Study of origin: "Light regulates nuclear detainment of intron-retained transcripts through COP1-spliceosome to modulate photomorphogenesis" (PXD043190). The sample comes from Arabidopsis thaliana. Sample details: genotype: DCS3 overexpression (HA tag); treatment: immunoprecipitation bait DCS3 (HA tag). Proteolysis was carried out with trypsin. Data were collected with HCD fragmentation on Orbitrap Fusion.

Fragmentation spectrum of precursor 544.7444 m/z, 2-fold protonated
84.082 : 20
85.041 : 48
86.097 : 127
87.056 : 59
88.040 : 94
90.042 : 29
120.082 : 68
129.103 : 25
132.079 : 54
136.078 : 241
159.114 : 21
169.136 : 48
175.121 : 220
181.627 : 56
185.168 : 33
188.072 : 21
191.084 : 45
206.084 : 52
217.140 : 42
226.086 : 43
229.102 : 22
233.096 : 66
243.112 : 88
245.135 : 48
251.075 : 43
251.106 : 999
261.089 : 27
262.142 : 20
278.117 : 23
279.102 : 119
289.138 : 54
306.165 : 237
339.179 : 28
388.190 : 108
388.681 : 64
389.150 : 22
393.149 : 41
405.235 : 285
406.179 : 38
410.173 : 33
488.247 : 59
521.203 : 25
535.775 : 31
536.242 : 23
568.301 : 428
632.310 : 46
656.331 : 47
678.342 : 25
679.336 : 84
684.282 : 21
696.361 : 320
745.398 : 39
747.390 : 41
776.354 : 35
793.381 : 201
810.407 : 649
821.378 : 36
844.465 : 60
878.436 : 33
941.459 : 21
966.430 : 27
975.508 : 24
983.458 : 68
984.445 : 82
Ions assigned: 175.121 is y1, 306.165 is y2, 405.235 is y3, 568.301 is y4, 696.361 is y5, 810.407 is y6, 279.102 is b2, 393.149 is b3, 521.203 is b4, 289.138 is y2-NH3, 679.336 is y5-NH3, 793.381 is y6-NH3, 261.089 is b2-H2O, 88.040 is a1, 251.106 is a2, 536.242 is precursor-NH3^2, 243.112 is internal NQ, 278.117 is internal YN, 406.179 is internal YNQ, 87.056 is N immonium, 136.078 is Y immonium
Potential peptides:
* DYNQYVMR [99%]
Formula: C47H69N13O15S; Calculated mass: 1087.4757 Da; Share of listed intensity explained: 69%; Cleavages seen: 6 of 7; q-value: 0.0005; Order taken from the database: D1-Y2